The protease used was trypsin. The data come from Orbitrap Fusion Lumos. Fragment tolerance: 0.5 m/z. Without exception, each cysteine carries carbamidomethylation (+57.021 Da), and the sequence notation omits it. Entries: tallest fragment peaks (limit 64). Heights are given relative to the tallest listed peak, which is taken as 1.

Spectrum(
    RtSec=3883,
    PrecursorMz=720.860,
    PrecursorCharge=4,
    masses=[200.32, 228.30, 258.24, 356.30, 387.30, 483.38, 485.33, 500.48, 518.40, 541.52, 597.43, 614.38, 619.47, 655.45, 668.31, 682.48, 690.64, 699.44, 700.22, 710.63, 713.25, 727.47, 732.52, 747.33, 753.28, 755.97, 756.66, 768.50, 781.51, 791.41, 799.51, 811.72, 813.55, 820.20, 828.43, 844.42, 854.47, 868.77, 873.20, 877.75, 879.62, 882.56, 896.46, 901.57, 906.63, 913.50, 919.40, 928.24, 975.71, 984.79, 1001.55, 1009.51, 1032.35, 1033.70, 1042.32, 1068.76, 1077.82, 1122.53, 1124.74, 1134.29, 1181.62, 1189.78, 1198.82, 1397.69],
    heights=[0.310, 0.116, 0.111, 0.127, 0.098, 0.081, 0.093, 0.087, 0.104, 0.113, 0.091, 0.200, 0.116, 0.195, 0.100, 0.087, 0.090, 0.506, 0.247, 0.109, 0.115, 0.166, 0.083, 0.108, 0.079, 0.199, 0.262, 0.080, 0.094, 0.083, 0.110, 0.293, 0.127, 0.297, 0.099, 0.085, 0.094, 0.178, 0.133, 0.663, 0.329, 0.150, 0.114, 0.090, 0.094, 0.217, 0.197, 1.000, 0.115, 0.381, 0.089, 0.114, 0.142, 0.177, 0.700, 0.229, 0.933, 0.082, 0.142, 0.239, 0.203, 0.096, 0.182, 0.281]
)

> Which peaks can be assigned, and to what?
200.32 a2, 228.30 b2, 258.24 y2-H2O, 356.30 b3, 485.33 b4, 518.40 y4, 614.38 b5, 655.45 y5, 699.44 y12^2, 727.47 b6, 755.97 y13^2, 768.50 y6, 799.51 y21^3, 820.20 y14^2, 877.75 y15^2, 882.56 y7, 896.46 b8-NH3, 913.50 b8, 928.24 y16^2, 975.71 y17-H2O^2, 984.79 y17^2, 1042.32 y18^2, 1068.76 y19-H2O^2, 1077.82 y19^2, 1124.74 y9, 1134.29 y20^2, 1181.62 y10, 1189.78 y21-H2O^2, 1198.82 y21^2, 1397.69 y12

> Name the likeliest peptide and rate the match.
NLQEEIADLTDQISEGNKNLHEIEK - high

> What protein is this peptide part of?
Myosin-15 isoform X1 (MYH15, A0ABM5FX89), residues 1504 to 1528.

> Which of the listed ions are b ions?
b2, b3, b4, b5, b6 and b8.

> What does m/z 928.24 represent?
Ion y16^2 is the peak at m/z 928.24: the last 16 residues (TDQISEGNKNLHEIEK), charge 2+.

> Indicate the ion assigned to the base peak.
m/z: 928.24 | Ion: y16^2 | Description: the last 16 residues (TDQISEGNKNLHEIEK), charge 2+